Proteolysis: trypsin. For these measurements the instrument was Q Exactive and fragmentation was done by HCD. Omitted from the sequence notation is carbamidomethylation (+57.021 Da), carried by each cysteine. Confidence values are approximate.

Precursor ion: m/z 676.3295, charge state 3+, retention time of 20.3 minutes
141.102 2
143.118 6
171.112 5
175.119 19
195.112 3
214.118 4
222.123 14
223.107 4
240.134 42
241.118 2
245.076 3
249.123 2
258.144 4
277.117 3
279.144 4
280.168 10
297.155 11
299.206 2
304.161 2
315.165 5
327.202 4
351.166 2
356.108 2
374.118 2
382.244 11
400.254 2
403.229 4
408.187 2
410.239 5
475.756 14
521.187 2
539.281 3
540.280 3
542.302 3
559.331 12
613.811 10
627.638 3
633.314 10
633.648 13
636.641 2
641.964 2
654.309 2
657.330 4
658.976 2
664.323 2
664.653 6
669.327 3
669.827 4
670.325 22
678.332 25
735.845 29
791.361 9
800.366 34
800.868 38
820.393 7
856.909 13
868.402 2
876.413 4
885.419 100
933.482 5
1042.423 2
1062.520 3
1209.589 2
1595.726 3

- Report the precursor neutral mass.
  2025.967 Da. Working: subtract the proton mass 1.00728 from the m/z, then multiply by 3.

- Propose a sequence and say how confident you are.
  EKGLEDEFELYDRVER - near certain

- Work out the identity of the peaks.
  {"internal GL-CO": 143.12, "internal GL": 171.11, "y(1)": 175.12, "b(2)-H2O": 240.13, "b(2)-NH3": 241.12, "internal ED": 245.08, "internal EF-CO": 249.12, "b(2)": 258.14, "internal EF": 277.12, "y(4)++": 280.17, "b(3)-H2O": 297.16, "internal KGL": 299.21, "y(2)": 304.16, "b(3)": 315.17, "internal EDE-H2O": 356.11, "internal EDE": 374.12, "y(3)": 403.23, "b(4)-H2O": 410.24, "y(7)++": 475.76, "internal EDEF": 521.19, "b(5)-H2O": 539.28, "y(8)++": 540.28, "y(4)-NH3": 542.30, "y(4)": 559.33, "y(9)++": 613.81, "y(15)+++": 633.31, "y(15)+++ isotope": 633.65, "b(6)-H2O": 654.31, "y(5)-NH3": 657.33, "y(10)-H2O++": 669.33, "y(10)-H2O++ isotope": 669.83, "prec-H2O+++": 670.33, "y(10)++": 678.33, "y(11)++": 735.85, "y(12)-H2O++": 791.36, "y(12)++": 800.37, "y(12)++ isotope": 800.87, "y(6)-NH3": 820.39, "y(13)++": 856.91, "y(14)-H2O++": 876.41, "y(14)++": 885.42, "y(7)-NH3": 933.48, "y(8)-NH3": 1062.52, "y(9)-NH3": 1209.59}